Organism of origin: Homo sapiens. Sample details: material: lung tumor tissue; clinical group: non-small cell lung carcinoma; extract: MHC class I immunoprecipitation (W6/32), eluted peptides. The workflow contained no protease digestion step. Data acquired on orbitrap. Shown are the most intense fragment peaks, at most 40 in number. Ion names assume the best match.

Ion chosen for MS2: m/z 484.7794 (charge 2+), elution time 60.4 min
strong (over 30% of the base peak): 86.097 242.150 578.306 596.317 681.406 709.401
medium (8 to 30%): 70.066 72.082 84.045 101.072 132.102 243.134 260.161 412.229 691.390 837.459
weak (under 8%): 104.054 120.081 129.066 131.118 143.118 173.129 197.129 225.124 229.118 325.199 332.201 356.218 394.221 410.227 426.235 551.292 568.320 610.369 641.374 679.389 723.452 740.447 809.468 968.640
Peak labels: 86.097: imm(L/I), 596.317: b6, 709.401: b7, 578.306: b6-H2O, 681.406: a7, 242.150: y2-H2O, 101.072: imm(Q), 837.459: b8, 243.134: y2-NH3, 691.390: b7-H2O, 84.045: imm(Q-NH3), 412.229: b4, 70.066: imm(P), 132.102: y1, 260.161: y2, 568.320: a6, 809.468: a8, 356.218: y3-NH3, 325.199: b3, 426.235: internal PSLQ, 394.221: b4-H2O, 410.227: b8-H2O(2+)
Sequence: RPASPSLQL, firm, 99%
Elemental formula: C42H73N13O13 | Calculated monoisotopic mass: 967.5451 Da | Mass error: -0.9 ppm | Explained intensity: 91% | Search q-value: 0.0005 | Protein: RelA-associated inhibitor (PPP1R13L, Q8WUF5) | Position in protein: 277-285 | Taxon: Homo sapiens | Neutral mass: 967.544 Da